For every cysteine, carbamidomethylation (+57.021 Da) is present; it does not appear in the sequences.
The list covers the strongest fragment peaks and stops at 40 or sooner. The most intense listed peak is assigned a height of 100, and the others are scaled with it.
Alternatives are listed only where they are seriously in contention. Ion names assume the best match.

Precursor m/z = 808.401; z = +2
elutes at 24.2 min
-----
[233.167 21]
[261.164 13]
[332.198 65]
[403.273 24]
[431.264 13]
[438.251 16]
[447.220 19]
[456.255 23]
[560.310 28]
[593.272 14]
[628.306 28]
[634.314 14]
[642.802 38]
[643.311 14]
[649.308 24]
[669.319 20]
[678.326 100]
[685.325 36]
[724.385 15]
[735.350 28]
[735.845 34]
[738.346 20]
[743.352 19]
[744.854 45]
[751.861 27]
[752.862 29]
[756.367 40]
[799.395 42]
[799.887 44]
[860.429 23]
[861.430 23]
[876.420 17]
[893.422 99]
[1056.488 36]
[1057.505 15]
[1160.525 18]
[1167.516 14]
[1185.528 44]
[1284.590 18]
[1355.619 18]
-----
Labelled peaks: 456.255 y(4) | 628.306 y(6) | 756.367 y(7) | 893.422 y(8) | 447.220 y(8)²⁺ | 1056.488 y(9) | 1185.528 y(10) | 593.272 y(10)²⁺ | 1284.590 y(11) | 642.802 y(11)²⁺ | 1355.619 y(12) | 678.326 y(12)²⁺ | 751.861 y(13)²⁺ | 261.164 b(2) | 332.198 b(3) | 431.264 b(4) | 560.310 b(5) | 860.429 b(7) | 1160.525 b(10) | 649.308 b(11)²⁺ | 735.350 b(13)²⁺ | 438.251 y(4)-H2O | 738.346 y(7)-H2O | 1167.516 y(10)-H2O | 669.319 y(12)-H2O²⁺ | 743.352 y(13)-NH3²⁺ | 233.167 a(2) | 403.273 a(4) | 799.395 p-H2O²⁺ | 799.887 p-NH3²⁺ | 861.430 b(7) iso1
Peptide: LFAVEYHQGDHATK
Chance of being right: 99%
Other candidates: none
Modified residues: none
Cleavages seen: 11 of 13
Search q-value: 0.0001
Order taken from the database: G9-D10, A12-T13

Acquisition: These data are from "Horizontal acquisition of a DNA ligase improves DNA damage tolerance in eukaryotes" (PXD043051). The sample comes from Adineta vaga. Experimental condition: material: whole animal soluble protein extract. The digest was prepared with trypsin. What were the spectra measured on? timsTOF Pro.